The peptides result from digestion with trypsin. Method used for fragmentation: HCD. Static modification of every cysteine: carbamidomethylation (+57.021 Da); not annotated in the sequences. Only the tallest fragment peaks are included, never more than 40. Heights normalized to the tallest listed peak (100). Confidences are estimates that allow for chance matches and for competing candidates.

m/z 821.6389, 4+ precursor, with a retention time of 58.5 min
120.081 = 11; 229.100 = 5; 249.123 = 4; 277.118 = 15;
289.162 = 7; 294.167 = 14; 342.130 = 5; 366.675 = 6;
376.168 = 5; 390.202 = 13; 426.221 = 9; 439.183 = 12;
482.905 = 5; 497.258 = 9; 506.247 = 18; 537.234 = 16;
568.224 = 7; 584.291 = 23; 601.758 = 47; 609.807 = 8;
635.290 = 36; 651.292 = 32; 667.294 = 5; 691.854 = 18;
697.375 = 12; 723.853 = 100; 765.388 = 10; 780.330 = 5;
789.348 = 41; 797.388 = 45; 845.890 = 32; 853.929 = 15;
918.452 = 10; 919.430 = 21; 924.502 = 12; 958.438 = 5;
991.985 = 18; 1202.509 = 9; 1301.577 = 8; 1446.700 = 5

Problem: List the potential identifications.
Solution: RHPDEPPEDEVFELFPMFM(+15.99)GGLLSAHNR
Conf.: probable
Other possibilities: RHPDEPPEDEVFELFPM(+15.99)FMGGLLSAHNR (unlikely)
The fragments leave the site open.

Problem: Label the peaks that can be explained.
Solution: y13²⁺ 723.853; b10²⁺ 601.758; y14²⁺ 797.388; b13²⁺ 789.348; b5 635.290; b11²⁺ 651.292; b14²⁺ 845.890; y5 584.291; b15²⁺ 919.430; b4 506.247; y17²⁺ 991.985; y13-CH4SO²⁺ 691.854; b9²⁺ 537.234; y15²⁺ 853.929; internal-FE 277.118; b2 294.167; internal-FEL 390.202; internal-PDEP 439.183; y9 924.502; y6 697.375; Imm-F 120.081; y14-CH4SO²⁺ 765.388; y16²⁺ 918.452; y3 426.221; b10 1202.509; y4 497.258; y11²⁺ 609.807; b11 1301.577; y2 289.162; internal-PPEDE 568.224; b6²⁺ 366.675; internal-PDE 342.130; internal-PPEDEV 667.294; y13³⁺ 482.905; y13 1446.700; internal-PM 229.100; b8 958.438; internal-FPM 376.168; internal-FE-CO 249.123

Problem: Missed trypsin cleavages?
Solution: 1: after R1.